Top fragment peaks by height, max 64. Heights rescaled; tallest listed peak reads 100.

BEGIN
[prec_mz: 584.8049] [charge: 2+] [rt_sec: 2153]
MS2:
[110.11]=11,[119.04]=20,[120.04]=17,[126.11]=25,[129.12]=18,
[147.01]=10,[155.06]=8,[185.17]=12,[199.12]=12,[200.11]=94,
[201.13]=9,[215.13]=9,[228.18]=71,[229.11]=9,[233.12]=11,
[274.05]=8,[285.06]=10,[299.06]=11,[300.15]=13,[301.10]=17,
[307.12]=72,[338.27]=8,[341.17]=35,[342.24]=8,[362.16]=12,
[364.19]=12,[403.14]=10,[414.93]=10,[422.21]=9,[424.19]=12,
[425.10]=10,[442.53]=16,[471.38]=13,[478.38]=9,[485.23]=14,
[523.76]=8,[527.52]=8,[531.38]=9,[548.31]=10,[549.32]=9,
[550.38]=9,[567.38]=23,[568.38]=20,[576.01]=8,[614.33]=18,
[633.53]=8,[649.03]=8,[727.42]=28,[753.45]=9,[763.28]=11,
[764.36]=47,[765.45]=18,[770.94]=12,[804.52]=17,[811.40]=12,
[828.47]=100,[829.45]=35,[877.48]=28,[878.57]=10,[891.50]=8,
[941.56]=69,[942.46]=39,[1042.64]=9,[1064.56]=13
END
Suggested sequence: NLITLEM[+15.9949]YR (prob. 99%)
PTMs: oxidation on M7; Elemental formula: C51H85N13O16S; Error: -0.5 ppm; Intensity explained: 44%; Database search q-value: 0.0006; Protein: Carboxyl-terminal protease (Ccel_0290, B8I597); Location: 168-176; Measured neutral mass: 1167.595 Da
Fragment assignments: 200.11 -> a2, 228.18 -> b2, 338.27 -> y2, 341.17 -> b3, 414.93 -> y6^2, 471.38 -> y7^2, 485.23 -> y3, 576.01 -> precursor-H2O^2, 614.33 -> y4, 727.42 -> y5, 811.40 -> y6-NH3, 828.47 -> y6, 829.45 -> y6 13C, 941.56 -> y7, 942.46 -> y7 13C

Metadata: Experimental condition: organism: Ruminiclostridium cellulolyticum + Desulfovibrio vulgaris + Methanospirillum hungatei + Methanosaeta concilii; strain: H10 + Hildenborough + JF-1 + GP6; material: cells (quad-culture cell pellet); medium: modified VM medium with 10 g/L cellulose. Proteolysis: trypsin. The measurements used LTQ Orbitrap Elite as the mass spectrometer and HCD for fragmentation. Low-resolution MS/MS; allow 0.5 m/z on fragment masses.